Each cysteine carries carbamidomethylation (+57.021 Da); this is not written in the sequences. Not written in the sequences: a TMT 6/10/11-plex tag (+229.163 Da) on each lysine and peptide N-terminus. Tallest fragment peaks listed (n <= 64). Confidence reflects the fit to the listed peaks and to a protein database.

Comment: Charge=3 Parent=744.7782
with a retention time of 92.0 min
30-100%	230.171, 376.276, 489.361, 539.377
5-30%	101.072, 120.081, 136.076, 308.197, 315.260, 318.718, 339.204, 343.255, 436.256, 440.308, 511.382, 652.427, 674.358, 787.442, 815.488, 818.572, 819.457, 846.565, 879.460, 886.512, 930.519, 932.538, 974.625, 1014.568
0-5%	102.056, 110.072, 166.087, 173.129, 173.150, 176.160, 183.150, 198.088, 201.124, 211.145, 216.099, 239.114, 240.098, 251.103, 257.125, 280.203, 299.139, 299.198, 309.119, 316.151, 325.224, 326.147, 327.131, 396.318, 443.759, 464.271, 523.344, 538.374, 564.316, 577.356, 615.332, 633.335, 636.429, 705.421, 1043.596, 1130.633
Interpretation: LPVPPLQQSLDYYLK (confidence 99%)
PTMs: only the fixed ones
Calculated monoisotopic mass: 2231.2971 Da
Error: +7.0 ppm
Explained intensity: 74%
Backbone bonds with an ion: 13 of 14
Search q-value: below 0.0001
Organism: Mus musculus
Measured neutral mass: 2231.313 Da
Fragment assignments: b3 539.377, y1 376.276, cleaved tag 230.171, y2 489.361, b1 343.255, immonium Y 136.076, a3 511.382, y3 652.427, b2 440.308, internal PPLQ 436.256, immonium Q 101.072, b6 846.565, y4 815.488, y5 930.519, internal PPL 308.197, a1 315.260, b7 974.625, a6 818.572, internal PLQ 339.204, internal PPLQQ 564.316, internal PL-CO 183.150, internal PL 211.145, b4 636.429, internal QQ 257.125, y7 1130.633, internal SLD 316.151, internal SL 201.124, internal QS 216.099, internal SL-CO 173.129, y6 1043.596, internal QS-H2O 198.088

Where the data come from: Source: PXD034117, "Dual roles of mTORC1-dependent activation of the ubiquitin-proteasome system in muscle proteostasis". Species sampled: Mus musculus. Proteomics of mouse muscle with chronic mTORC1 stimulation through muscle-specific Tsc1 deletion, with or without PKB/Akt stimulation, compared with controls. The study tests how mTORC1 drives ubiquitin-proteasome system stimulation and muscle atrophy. Digestion enzyme: trypsin. Spectrometer: Q Exactive HF.